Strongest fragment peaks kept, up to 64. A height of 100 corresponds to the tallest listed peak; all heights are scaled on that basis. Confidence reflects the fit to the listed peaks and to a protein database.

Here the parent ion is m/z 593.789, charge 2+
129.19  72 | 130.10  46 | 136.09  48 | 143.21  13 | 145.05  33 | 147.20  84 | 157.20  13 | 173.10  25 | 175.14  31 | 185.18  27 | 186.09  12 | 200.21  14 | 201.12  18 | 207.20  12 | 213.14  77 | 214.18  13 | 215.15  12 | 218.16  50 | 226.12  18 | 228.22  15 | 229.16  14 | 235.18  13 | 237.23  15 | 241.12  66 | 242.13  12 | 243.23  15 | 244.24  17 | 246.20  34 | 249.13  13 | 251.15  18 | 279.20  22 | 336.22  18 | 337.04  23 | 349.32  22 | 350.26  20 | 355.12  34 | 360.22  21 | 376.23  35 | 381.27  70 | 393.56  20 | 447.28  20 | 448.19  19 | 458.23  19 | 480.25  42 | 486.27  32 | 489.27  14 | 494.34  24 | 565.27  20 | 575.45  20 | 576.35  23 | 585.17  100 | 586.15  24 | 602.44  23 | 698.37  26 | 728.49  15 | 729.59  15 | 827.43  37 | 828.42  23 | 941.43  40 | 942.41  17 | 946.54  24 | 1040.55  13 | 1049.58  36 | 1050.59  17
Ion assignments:
m/z 147.20: y1+
m/z 213.14: a2+
m/z 129.19: y1-H2O+
m/z 241.12: b2+
m/z 941.43: b8+
m/z 827.43: b7+
m/z 1049.58: y9+
m/z 246.20: y2+
m/z 355.12: b3+
m/z 486.27: b4+
m/z 698.37: b6+
m/z 946.54: y8+
m/z 828.42: b7+ 13C
m/z 602.44: y5+
m/z 360.22: y3+
m/z 458.23: a4+
m/z 1050.59: y9+ 13C
m/z 942.41: b8+ 13C
m/z 228.22: y2-H2O+
m/z 489.27: y4+
m/z 1040.55: b9+
Peptide candidates:
1) HCNMVLENVK (prob. 0.99)
Modifications: none; Theoretical neutral mass: 1185.5634 Da; Explained intensity: 41%; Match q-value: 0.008; Protein: Small nuclear ribonucleoprotein Sm D2 (SNRPD2, P62316); Measured neutral mass: 1185.563 Da; Order taken from the database: none

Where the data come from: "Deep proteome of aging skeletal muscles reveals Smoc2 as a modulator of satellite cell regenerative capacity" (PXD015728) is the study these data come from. Sample origin: Homo sapiens. Enzymatic digestion was performed using trypsin. MS instrument: Orbitrap Fusion Lumos. Fragment tolerance: 0.5 m/z.